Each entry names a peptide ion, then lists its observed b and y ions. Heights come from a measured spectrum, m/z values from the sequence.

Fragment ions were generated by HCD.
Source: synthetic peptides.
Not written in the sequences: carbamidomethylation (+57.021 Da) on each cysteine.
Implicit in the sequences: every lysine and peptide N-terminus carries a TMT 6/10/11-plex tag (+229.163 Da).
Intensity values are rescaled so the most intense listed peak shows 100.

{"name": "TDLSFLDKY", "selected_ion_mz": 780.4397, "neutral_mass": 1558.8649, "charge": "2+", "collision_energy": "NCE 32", "mz": [331.218,446.245,539.339,559.329,646.361,654.366,689.903,767.450,793.429,906.513,914.518,1001.551,1021.540,1114.635,1229.661], "intensity": [12,68,100,20,22,17,26,15,21,16,14,22,75,30,12], "label": ["b1","b2","y2","b3","b4","y3","b8^2+","y4","b5","b6","y5","y6","b7","y7","y8"]}

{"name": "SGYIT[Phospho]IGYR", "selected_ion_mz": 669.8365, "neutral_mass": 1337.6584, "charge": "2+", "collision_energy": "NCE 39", "mz": [175.119,317.202,338.182,374.224,395.204,508.288,537.287,650.371], "intensity": [100,30,10,33,28,41,78,28], "label": ["y1","b1","y2","b2","y3","y4","b3","b4"]}

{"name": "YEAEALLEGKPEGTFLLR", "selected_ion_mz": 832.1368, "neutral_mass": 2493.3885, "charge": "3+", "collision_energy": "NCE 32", "mz": [175.119,288.203,393.234,401.287,466.764,522.276,548.355,593.313,649.403,673.903,706.425,722.356,738.425,781.945,793.393,794.967,835.467,851.509,887.027,894.993,906.477,923.504,932.520,951.549,974.027,987.067,1019.561,1047.562,1051.588,1104.104,1148.604,1160.646,1205.625,1289.778,1346.799,1475.842,1588.926,1702.010], "intensity": [62,5,24,4,1,31,4,12,2,65,31,31,15,100,42,14,4,9,19,22,40,4,78,8,11,23,18,20,17,21,26,28,4,2,10,7,4,1], "label": ["y1","y2","b1","y3","y8^2+","b2","y4","b3","y5","y10^2+","y6","b4","y11^2+","b10^2+","b5","y12^2+","y7","y13^2+","y14^2+","b12^2+","b6","b13^2+","y8","y15^2+","b14^2+","y16^2+","b7","b15^2+","y17^2+","b16^2+","b8","b17^2+","b9","y9","y10","y11","y12","y13"]}